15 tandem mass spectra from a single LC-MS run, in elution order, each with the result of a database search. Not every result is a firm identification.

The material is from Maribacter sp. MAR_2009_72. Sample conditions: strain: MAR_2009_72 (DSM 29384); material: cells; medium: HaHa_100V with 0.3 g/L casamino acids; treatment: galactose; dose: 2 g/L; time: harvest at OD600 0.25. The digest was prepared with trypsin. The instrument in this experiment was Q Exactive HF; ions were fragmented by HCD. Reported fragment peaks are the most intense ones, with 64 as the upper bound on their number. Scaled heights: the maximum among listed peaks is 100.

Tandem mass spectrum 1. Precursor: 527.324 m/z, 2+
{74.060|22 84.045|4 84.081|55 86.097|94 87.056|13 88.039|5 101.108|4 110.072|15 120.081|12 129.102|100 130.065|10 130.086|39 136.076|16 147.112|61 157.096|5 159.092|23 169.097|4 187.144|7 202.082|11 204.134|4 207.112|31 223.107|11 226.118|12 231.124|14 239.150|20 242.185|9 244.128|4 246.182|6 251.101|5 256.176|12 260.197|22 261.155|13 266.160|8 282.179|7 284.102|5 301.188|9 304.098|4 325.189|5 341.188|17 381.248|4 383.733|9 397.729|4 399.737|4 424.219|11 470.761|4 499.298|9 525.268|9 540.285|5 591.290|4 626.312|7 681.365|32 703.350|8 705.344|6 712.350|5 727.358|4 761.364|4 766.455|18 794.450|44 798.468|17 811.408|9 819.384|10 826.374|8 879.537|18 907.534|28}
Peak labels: 129.102 y1-H2O, 86.097 immonium L/I, 147.112 y1, 84.081 immonium K-NH3, 794.450 b7, 130.086 y1-NH3, 681.365 b6, 907.534 b8, 260.197 y2, 239.150 b2-NH3, 766.455 a7, 879.537 a8, 341.188 b6²⁺, 798.468 y7, 256.176 b2, 242.185 y2-H2O, 399.737 y7²⁺, 84.045 immonium Q-NH3, 397.729 b7²⁺, 101.108 immonium K
Best match: VRPE[Methyl]QGLLK [high, 85%]
PTMs: methylation on E4 | Residues the ladder does not order: V1-R2, P3-G6

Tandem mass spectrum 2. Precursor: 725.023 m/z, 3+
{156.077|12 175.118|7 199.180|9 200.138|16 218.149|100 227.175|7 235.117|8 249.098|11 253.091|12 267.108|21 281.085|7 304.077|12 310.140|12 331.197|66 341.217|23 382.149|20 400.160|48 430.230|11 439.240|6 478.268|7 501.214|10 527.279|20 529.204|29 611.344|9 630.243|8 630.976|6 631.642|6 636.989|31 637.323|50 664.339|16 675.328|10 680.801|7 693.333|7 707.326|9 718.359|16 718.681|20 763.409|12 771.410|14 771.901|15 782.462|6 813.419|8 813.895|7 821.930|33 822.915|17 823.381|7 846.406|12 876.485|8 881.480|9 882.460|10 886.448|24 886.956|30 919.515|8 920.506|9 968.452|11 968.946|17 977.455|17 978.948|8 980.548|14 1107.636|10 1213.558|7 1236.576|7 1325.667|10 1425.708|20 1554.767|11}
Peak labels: 218.149 y2, 637.323 y17³⁺ isotope, 400.160 b3, 821.930 y15²⁺, 636.989 y17³⁺, 886.956 y16²⁺ isotope, 529.204 b4, 886.448 y16²⁺, 267.108 internal HE, 718.681 parent-NH3³⁺, 382.149 b3-H2O, 527.279 y5, 977.455 b17²⁺, 968.946 b17-NH3²⁺, 200.138 y2-H2O, 980.548 y9, 771.410 y14²⁺, 253.091 internal DH, 310.140 internal PPD, 430.230 y4, 249.098 internal HE-H2O, 968.452 b17-H2O²⁺, 675.328 y18³⁺, 881.480 y8, 630.243 b5, 813.419 y15-NH3²⁺
Best match: FDHETGNNYIVRPTPPDAK via the M+2 peak [high, 90%]
PTMs: none | Residues the ladder does not order: G6-I10, R12-T14, P16-D17, A18-K19

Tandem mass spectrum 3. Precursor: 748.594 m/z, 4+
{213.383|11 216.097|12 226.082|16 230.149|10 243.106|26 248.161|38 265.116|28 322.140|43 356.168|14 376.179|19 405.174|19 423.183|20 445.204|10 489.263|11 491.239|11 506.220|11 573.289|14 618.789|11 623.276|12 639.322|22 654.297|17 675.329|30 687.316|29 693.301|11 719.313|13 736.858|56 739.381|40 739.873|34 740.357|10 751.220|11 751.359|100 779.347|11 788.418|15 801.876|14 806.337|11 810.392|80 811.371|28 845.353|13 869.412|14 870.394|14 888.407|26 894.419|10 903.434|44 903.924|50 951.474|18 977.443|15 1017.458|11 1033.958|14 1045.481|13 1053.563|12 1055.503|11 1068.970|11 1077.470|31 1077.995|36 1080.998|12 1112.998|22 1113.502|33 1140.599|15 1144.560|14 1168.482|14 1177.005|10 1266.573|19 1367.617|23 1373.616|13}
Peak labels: 751.359 y6, 810.392 y13²⁺, 736.858 y12²⁺, 903.434 y14²⁺, 322.140 b3, 248.161 y2, 1113.502 y18²⁺ isotope, 1077.470 y17²⁺, 687.316 y11²⁺, 265.116 internal YT, 888.407 y7, 243.106 internal NQ, 1112.998 y18²⁺, 423.183 b4, 405.174 b4-H2O, 376.179 y6²⁺, 654.297 y5, 801.876 y13-NH3²⁺, 1033.958 y16²⁺, 1144.560 y9, 870.394 y7-H2O, 1373.616 y11, 1045.481 y17-CH4SO²⁺, 216.097 internal TN, 1080.998 y18-CH4SO²⁺, 1068.970 y17-NH3²⁺, 506.220 b5-H2O, 491.239 y4, 1177.005 y19²⁺, 894.419 y14-H2O²⁺, 230.149 y2-H2O
Best match: TGYTTNQASNM[Oxidation]WFVNDKQHPYNETK via the M+1 peak [high, 95%]
PTMs: oxidation on M11 | Residues the ladder does not order: T1-Y3, T5-N6, N10-M11, N15-D16, K17-Q18, N22-E23, T24-K25

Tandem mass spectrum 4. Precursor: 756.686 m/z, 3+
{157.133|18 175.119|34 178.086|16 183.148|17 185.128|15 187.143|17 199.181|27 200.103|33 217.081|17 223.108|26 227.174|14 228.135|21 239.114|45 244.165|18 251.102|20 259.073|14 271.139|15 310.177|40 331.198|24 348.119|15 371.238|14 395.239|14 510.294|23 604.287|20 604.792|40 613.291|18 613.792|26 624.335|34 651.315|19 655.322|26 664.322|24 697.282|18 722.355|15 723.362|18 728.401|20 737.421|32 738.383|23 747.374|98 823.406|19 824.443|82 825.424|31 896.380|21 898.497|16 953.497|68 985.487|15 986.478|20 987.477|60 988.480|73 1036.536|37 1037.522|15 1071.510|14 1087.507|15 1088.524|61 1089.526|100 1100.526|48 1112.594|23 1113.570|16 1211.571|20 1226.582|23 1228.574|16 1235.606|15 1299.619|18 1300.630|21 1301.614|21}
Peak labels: 824.443 y7, 953.497 y8, 1100.526 y9, 310.177 y2, 624.335 y5, 737.421 y6, 223.108 a2, 510.294 y4, 1300.630 y11 isotope, 896.380 b8, 251.102 b2, 1211.571 y10-NH3, 697.282 b6, 1299.619 y11, 1228.574 y10, 271.139 internal QAA, 348.119 internal SEM
Best match: YSSEMVQAAAQM[Oxidation]ESLNSLYK via the M+2 peak [very high, 99%]
PTMs: oxidation on M12 | Residues the ladder does not order: Y1-S2, S3-V6, Q7-A8, S17-L18, Y19-K20

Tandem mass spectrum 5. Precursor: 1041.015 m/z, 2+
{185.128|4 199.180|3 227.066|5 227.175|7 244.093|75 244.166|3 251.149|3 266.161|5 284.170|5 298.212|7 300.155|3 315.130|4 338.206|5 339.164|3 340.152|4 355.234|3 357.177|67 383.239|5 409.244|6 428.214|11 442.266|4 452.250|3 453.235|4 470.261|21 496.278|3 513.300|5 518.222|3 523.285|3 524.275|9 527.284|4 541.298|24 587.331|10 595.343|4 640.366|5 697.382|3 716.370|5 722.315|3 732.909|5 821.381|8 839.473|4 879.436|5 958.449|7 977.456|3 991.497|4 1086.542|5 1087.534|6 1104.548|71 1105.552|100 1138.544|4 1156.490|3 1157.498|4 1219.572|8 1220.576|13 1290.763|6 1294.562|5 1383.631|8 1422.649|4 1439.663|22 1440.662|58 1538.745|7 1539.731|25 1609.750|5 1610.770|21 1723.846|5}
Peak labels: 1105.552 y10 isotope, 244.093 b2, 1104.548 y10, 357.177 b3, 1440.662 y13 isotope, 541.298 b5, 1439.663 y13, 470.261 b4, 1220.576 y11 isotope, 587.331 y5, 524.275 b5-NH3, 1219.572 y11, 298.212 internal LLA, 1538.745 y14, 958.449 b9-NH3, 227.175 internal LL, 1087.534 y10-NH3, 640.366 b6, 879.436 y7, 284.170 y2, 383.239 y3, 716.370 y6, 1609.750 y15, 513.300 a5, 1086.542 y10-H2O, 227.066 b2-NH3, 266.161 y2-H2O, 453.235 b4-NH3, 1422.649 y13-NH3, 185.128 internal LA, 442.266 a4, 340.152 b3-NH3, 523.285 b5-H2O, 339.164 b3-H2O, 697.382 b7, 355.234 internal QLL, 518.222 internal PGAYE, 452.250 b4-H2O, 199.180 internal LL-CO
Best match: DQLLAVGYDPGAYEGFVHK via the M+2 peak [very high, 99%]
PTMs: none | Residues the ladder does not order: D1-Q2, P10-A12, G15-F16, H18-K19

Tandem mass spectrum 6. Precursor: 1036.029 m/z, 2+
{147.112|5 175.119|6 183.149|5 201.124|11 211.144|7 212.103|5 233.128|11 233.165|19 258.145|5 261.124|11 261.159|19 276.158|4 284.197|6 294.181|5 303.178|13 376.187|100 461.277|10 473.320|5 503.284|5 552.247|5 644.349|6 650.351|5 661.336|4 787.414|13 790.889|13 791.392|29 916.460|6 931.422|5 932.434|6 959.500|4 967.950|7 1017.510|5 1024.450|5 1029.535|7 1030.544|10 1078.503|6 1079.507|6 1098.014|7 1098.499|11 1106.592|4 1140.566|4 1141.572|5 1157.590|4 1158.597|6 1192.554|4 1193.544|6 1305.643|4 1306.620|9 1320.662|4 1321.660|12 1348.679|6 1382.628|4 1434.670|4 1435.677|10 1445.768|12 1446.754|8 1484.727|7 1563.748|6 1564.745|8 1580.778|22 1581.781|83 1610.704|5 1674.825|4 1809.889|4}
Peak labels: 376.187 b3, 1581.781 y12 isotope, 791.392 y12²⁺ isotope, 1580.778 y12, 233.165 a2, 261.159 b2, 787.414 y6, 790.889 y12²⁺, 1321.660 y10 isotope, 1030.544 y8 isotope, 1564.745 y12-NH3 isotope, 1029.535 y8, 916.460 y7, 1158.597 y9 isotope, 1563.748 y12-NH3, 503.284 y4, 552.247 internal PYYQ, 650.351 y5, 1141.572 y9-NH3 isotope, 258.145 y2-H2O, 147.112 y1, 1157.590 y9, 276.158 y2, 1320.662 y10, 1140.566 y9-NH3
Best match: LFDIPYYQLEHFNLEK via the M+2 peak [very high, 98%]
PTMs: none | Residues the ladder does not order: L1-F2, P5-Y6, N13-L14

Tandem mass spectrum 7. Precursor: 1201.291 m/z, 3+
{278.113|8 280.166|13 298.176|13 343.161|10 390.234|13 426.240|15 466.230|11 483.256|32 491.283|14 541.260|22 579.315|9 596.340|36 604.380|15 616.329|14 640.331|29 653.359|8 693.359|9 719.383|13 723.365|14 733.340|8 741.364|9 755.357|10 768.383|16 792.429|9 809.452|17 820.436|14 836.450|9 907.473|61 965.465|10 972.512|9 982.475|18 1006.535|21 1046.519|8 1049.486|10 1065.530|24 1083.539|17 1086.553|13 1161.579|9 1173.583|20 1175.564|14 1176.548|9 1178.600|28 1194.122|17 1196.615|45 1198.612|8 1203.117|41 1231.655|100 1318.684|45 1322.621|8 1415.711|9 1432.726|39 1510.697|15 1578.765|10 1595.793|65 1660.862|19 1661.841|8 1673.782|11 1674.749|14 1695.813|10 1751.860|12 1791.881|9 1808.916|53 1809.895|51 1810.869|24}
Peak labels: 1231.655 y12, 1595.793 y15, 907.473 y9, 1808.916 y18, 1318.684 y13, 1196.615 b11, 1432.726 y14, 596.340 internal PVTANI, 483.256 internal PVTAN, 640.331 b6, 1178.600 b11-H2O, 1065.530 b10-H2O, 541.260 internal PSLQD, 1006.535 y10, 1660.862 b16-H2O, 982.475 b9, 1083.539 b10, 1194.122 y24-NH3²⁺, 768.383 b7, 820.436 y8, 491.283 y5, 616.329 y12²⁺, 719.383 y7, 390.234 y4, 298.176 internal PSL, 280.166 internal PSL-H2O, 1751.860 y17, 343.161 b3, 1578.765 y15-NH3, 965.465 b9-NH3, 1791.881 y18-NH3, 1415.711 y14-NH3, 278.113 internal YN, 1661.841 b16-NH3
Best match: INDPSLQDVTIPVTANIGGVYNSPQVSTDLTSGVK via the M+2 peak [moderate, 75%] / INDPSLQDVTIPVTAN[Deamidated]IGGVYNSPQVSTDLTSGVK via the M+1 peak [very low, 25%]
The extra dalton could be deamidation or an isotope peak.

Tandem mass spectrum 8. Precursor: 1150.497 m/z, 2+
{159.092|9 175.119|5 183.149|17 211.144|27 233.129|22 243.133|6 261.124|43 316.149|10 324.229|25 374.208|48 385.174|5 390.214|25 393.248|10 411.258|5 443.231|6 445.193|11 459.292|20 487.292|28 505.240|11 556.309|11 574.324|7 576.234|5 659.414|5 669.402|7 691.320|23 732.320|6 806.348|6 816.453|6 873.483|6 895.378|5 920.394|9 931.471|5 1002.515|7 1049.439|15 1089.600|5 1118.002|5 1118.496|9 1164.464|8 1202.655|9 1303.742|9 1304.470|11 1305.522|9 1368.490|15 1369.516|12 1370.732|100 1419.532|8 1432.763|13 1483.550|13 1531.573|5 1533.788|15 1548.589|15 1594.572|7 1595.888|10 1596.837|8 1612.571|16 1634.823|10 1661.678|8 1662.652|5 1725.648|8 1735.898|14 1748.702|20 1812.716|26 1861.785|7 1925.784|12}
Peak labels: 374.208 b3, 261.124 b2, 487.292 b4, 211.144 internal PI, 1812.716 y15, 390.214 y3, 324.229 internal PII, 691.320 y5, 233.129 a2, 1748.702 y15-CH4SO, 183.149 internal PI-CO, 1612.571 y13, 1049.439 y8, 1368.490 y11, 1548.589 y13-CH4SO, 1483.550 y12, 1925.784 y16, 445.193 internal SIED, 505.240 y4, 556.309 b5-H2O, 920.394 y7, 159.092 immonium W, 1118.496 parent-CH4SO²⁺ isotope, 1164.464 y9, 1725.648 y14, 1661.678 y14-CH4SO, 669.402 b6-H2O, 574.324 b5, 1594.572 y13-H2O, 1861.785 y16-CH4SO, 243.133 internal IE, 806.348 y6, 816.453 b7, 411.258 internal PIIS, 1118.002 parent-CH4SO²⁺, 931.471 b8
Best match: YPIISIEDGM[Oxidation]DENDWDGWK via the M+1 peak [very high, 99%]
PTMs: oxidation on M10 | Residues the ladder does not order: Y1-P2, G9-M10, G17-K19

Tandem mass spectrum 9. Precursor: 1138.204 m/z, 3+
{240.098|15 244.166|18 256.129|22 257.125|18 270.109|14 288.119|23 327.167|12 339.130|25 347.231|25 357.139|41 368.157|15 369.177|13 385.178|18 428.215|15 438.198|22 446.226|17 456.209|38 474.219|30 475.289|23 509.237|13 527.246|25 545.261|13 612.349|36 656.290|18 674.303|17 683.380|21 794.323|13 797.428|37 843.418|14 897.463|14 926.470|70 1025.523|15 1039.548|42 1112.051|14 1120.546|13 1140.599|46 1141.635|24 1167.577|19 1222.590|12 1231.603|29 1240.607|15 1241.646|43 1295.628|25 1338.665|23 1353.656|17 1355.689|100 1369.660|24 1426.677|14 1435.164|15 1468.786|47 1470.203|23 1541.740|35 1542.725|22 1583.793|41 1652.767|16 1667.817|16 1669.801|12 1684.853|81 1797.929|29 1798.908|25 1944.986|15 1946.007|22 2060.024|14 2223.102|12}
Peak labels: 1355.689 y12, 1684.853 y15, 926.470 y8, 1468.786 y13, 1140.599 y10, 1241.646 y11, 1039.548 y9, 357.139 b4-H2O, 1583.793 y14, 456.209 b5-H2O, 797.428 y7, 612.349 y5, 474.219 b5, 1797.929 y16, 347.231 y3, 527.246 b6-H2O, 1369.660 y23²⁺, 475.289 y4, 288.119 b3, 1338.665 y12-NH3, 683.380 y6, 257.125 internal QQ, 656.290 b7-H2O, 446.226 a5, 674.303 b7, 1667.817 y15-NH3, 1944.986 y17, 428.215 internal IENA, 2060.024 y18, 270.109 b3-H2O, 545.261 b6
Best match: AESSVAEM[Oxidation]QQQFDFITDINTTIENAHQSIK via the M+1 peak [high, 90%]
PTMs: oxidation on M8 | Residues the ladder does not order: A1-S3, S4-V5, M8-F12, S28-K30

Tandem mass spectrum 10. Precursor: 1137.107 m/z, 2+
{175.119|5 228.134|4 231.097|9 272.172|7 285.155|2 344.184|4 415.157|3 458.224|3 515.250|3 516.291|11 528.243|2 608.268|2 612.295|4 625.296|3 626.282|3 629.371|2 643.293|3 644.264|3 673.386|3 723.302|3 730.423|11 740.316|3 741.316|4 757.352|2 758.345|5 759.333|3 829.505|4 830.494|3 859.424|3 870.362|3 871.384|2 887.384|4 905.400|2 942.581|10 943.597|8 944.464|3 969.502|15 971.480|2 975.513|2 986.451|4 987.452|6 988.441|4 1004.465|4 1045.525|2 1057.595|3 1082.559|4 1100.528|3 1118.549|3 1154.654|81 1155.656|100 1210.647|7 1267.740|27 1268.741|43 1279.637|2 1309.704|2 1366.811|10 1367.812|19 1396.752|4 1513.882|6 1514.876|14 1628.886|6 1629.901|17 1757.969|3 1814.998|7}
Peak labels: 1155.656 y11 isotope, 1154.654 y11, 1268.741 y12 isotope, 1267.740 y12, 1367.812 y13 isotope, 1629.901 y15 isotope, 1514.876 y14 isotope, 516.291 y5, 730.423 y7, 942.581 y9, 1366.811 y13, 231.097 b2, 1628.886 y15, 987.452 b9-NH3, 1513.882 y14, 758.345 b7, 175.119 y1, 741.316 b7-NH3, 1004.465 b9, 829.505 y8, 344.184 b3, 887.384 b8-H2O, 986.451 b9-H2O, 228.134 internal LN, 740.316 b7-H2O, 626.282 b6-NH3, 643.293 b6, 515.250 b5, 1100.528 b10-NH3, 415.157 internal NGQD, 458.224 b4, 625.296 b6-H2O, 1057.595 y10, 285.155 internal LNG, 629.371 y6, 905.400 b8
Best match: TELNGQDFVIPDLVTIGNVAR via the M+2 peak [very high, 99%]
PTMs: none | Residues the ladder does not order: T1-E2, G17-A20

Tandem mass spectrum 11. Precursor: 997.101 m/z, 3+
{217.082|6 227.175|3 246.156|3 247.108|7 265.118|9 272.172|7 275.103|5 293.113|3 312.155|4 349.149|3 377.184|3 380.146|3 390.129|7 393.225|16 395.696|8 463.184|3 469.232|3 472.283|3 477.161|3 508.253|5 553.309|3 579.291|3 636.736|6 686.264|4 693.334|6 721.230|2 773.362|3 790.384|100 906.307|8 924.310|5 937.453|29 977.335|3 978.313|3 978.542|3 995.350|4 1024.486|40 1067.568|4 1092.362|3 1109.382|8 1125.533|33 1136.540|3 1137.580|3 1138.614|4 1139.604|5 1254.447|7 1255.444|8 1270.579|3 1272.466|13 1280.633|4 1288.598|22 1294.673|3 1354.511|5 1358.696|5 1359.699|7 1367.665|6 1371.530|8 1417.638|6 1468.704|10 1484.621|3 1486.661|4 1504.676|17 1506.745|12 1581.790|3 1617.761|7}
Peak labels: 790.384 y7, 1024.486 y9, 1125.533 y10, 937.453 y8, 1288.598 y11, 1504.676 y13, 393.225 y3, 1272.466 b11, 265.118 a2, 395.696 y7²⁺, 1371.530 b12, 1255.444 b11-NH3, 906.307 b8-H2O, 1617.761 y14, 1254.447 b11-H2O, 390.129 b3-H2O, 693.334 y6, 217.082 internal SE, 1417.638 y12, 1354.511 b12-NH3, 275.103 b2-H2O, 508.253 y4, 995.350 b9, 1486.661 y13-H2O, 469.232 y8²⁺, 380.146 a3, 579.291 y5, 773.362 y7-NH3, 1484.621 b13, 477.161 b4-H2O, 293.113 b2, 246.156 y2, 377.184 internal NYV, 349.149 internal ANY, 1270.579 y11-H2O, 721.230 b6-H2O
Best match: EYDSDENAANYVISEYTSFPNADFAR via the M+1 peak [very high, 99%]
PTMs: none | Residues the ladder does not order: E1-Y2, D3-A9, N10-Y11, A25-R26

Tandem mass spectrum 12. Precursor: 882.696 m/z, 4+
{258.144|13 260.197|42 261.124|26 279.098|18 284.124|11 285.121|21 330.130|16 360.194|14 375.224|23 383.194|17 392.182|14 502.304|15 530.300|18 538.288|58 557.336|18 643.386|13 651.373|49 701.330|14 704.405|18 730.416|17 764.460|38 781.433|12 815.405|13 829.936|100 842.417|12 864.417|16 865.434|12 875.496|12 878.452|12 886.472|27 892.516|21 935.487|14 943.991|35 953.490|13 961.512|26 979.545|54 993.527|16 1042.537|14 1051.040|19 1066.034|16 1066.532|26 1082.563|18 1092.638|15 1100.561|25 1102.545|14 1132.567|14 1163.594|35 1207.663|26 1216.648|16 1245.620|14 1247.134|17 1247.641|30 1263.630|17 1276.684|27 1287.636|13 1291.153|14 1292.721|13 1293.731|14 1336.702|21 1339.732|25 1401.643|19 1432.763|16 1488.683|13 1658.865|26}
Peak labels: 829.936 y15²⁺, 1163.594 y10, 943.991 y17²⁺, 886.472 y16²⁺, 1276.684 y11, 1658.865 y15, 1100.561 b11, 1051.040 y19²⁺, 557.336 y5, 1082.563 b11-H2O, 704.405 y6, 1263.630 b12, 383.194 internal PEGV, 993.527 y18²⁺, 330.130 internal DVD, 1432.763 y13, 1132.567 y20²⁺, 935.487 b10-H2O, 1245.620 b12-H2O, 1042.537 y19-NH3²⁺, 1287.636 y22²⁺, 258.144 y2-H2O, 953.490 b10, 878.452 b9-H2O, 781.433 b8, 284.124 internal PEG
Best match: LTIGPAIDN[Deamidated]GFYYDVDLPEGVISEKDFPAIEK via the M+1 peak [high, 90%]
PTMs: deamidation on N9 | Residues the ladder does not order: L1-D8, N9-G10, P18-E19, G20-V21, S23-D26, P28-K32

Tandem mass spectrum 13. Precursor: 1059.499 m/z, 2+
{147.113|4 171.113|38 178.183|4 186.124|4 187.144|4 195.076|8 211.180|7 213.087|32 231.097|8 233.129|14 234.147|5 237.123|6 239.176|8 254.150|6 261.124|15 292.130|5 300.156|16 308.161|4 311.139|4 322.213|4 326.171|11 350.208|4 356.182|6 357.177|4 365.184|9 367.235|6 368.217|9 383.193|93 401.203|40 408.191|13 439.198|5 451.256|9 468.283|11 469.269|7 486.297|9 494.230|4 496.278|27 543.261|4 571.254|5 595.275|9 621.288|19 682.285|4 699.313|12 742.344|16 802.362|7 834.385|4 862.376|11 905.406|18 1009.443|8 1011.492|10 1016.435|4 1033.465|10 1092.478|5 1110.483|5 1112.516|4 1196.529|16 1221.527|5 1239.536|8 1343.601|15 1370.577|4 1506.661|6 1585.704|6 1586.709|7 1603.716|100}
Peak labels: 1603.716 y12, 383.193 b4-H2O, 401.203 b4, 171.113 b2, 213.087 internal ET-H2O, 496.278 b5-H2O, 905.406 y7, 742.344 y6, 300.156 b3, 1196.529 y9, 261.124 internal PY, 1343.601 y10, 233.129 internal PY-CO, 408.191 internal PYF, 699.313 internal PYFYQ, 862.376 internal PYFYQY, 1033.465 y8, 595.275 y5, 365.184 y3, 231.097 internal ET, 802.362 y12²⁺, 1586.709 y12-H2O isotope, 1506.661 y11, 1585.704 y12-H2O, 571.254 internal PYFY, 292.130 internal YQ, 439.198 internal FYQ, 234.147 y2, 1016.435 y8-NH3, 494.230 y4, 147.113 y1, 311.139 internal YF
Best match: GIETIPYFYQYFTEMSK via the M+1 peak [very high, 99%]
PTMs: none | Residues the ladder does not order: G1-I2

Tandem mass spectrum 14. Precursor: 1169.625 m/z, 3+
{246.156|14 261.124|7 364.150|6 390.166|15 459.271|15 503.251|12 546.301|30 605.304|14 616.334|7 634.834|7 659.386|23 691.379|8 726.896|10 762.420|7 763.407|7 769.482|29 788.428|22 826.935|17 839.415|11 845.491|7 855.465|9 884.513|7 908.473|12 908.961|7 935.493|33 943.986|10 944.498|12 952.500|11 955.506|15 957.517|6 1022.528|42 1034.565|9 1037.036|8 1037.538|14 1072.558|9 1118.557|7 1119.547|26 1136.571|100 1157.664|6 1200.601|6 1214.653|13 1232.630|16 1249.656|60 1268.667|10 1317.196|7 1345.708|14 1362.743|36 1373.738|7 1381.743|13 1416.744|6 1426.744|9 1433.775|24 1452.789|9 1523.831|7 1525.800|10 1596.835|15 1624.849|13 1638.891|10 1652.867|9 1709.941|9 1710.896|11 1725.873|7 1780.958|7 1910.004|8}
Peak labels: 1136.571 y10, 1249.656 y11, 1022.528 y9, 1362.743 y12, 935.493 y8, 546.301 y5, 1119.547 y10-NH3, 1433.775 y13, 659.386 y6, 788.428 y7, 1232.630 y11-NH3, 1596.835 y14, 390.166 internal PYE, 955.506 b18²⁺, 459.271 y4, 1037.538 b19²⁺ isotope, 1345.708 y12-NH3, 246.156 y2, 1214.653 b11, 1624.849 y29²⁺, 944.498 b9, 503.251 y9-NH3²⁺, 1638.891 b15, 1525.800 b14, 1709.941 b16, 1426.744 b13, 855.465 b16²⁺, 1072.558 b20²⁺, 1910.004 b18, 1037.036 b19²⁺, 261.124 internal PY, 1317.196 y24²⁺, 763.407 b14²⁺, 616.334 y11-H2O²⁺, 1780.958 b17, 1373.738 y25²⁺, 1118.557 y10-H2O, 1725.873 y15, 364.150 internal AEY, 1416.744 y13-NH3
Best match: TGVPYELLANRPDVIAAEYALLNSFELSNVAR via the M+1 peak [very high, 99%]
PTMs: none | Residues the ladder does not order: T1-V3, P4-L7, N10-R11, P12-D13, N29-V30, A31-R32

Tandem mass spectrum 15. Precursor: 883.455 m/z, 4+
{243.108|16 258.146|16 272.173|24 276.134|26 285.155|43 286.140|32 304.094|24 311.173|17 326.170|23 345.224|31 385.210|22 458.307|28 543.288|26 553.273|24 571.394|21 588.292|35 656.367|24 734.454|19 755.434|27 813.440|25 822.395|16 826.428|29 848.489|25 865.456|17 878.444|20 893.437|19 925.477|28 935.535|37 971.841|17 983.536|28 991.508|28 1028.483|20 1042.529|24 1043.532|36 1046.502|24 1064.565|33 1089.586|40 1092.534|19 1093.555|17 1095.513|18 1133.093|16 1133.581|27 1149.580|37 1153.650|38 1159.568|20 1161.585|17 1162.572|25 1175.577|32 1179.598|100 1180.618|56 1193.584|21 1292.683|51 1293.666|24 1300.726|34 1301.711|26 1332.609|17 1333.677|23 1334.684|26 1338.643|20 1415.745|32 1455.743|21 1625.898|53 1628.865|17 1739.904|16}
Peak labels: 1625.898 y15, 1292.683 y24²⁺, 285.155 b3, 1089.586 y20²⁺, 1153.650 y11, 1300.726 y12, 1415.745 y13, 286.140 internal GID, 991.508 y18²⁺, 925.477 y17-H2O²⁺, 983.536 y9, 755.434 y7, 543.288 y5, 813.440 y15²⁺, 553.273 internal PVNQN, 656.367 y6, 326.170 internal PID, 878.444 parent-NH3⁴⁺, 1028.483 b10-NH3, 1332.609 b13-H2O, 1739.904 y16, 1133.093 y21²⁺
Best match: NGLVSMIDNTFASPVNQNPIDFGIDIVIHSATK via the M+3 peak [moderate, 80%]